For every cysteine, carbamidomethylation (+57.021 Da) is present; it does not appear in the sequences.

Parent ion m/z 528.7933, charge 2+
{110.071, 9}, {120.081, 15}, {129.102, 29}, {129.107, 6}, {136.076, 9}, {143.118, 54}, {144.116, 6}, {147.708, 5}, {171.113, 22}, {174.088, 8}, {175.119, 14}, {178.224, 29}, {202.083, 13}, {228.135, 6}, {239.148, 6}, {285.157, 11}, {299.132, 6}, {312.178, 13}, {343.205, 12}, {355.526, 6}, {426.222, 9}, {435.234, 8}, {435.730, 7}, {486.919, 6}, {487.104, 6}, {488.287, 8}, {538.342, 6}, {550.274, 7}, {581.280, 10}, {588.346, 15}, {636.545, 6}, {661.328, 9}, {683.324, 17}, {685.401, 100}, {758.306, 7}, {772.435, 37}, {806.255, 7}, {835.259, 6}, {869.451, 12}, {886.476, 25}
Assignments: [(175.12, "y1 +R"), (588.35, "y5"), (685.40, "y6 +P"), (343.21, "y6(2+)"), (772.44, "y7 +S"), (886.48, "y8 +N"), (171.11, "b2 +GL"), (285.16, "b3 +N"), (869.45, "y8-NH3"), (435.23, "y8-NH3(2+)"), (143.12, "a2"), (174.09, "internal-NS-CO"), (202.08, "internal-NS"), (228.14, "internal-LN")]
Putative peptide: GLNSPSVQVR
Match confidence: confident
Monoisotopic mass: 1055.5724 Da | Mass error: -0.3 ppm | Matched intensity: 57% | Bonds covered: 5 of 9 | Protein: Karyopherin beta, putative (PBANKA_1238800, A0A509ANR0) | Position in protein: 196-205 | Protein's organism: Plasmodium berghei

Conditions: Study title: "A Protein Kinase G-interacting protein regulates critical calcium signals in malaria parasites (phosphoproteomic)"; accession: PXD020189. Derived from Plasmodium berghei ANKA. Experimental condition: strain: ANKA. enzyme=trypsin. The data come from Orbitrap Fusion Lumos.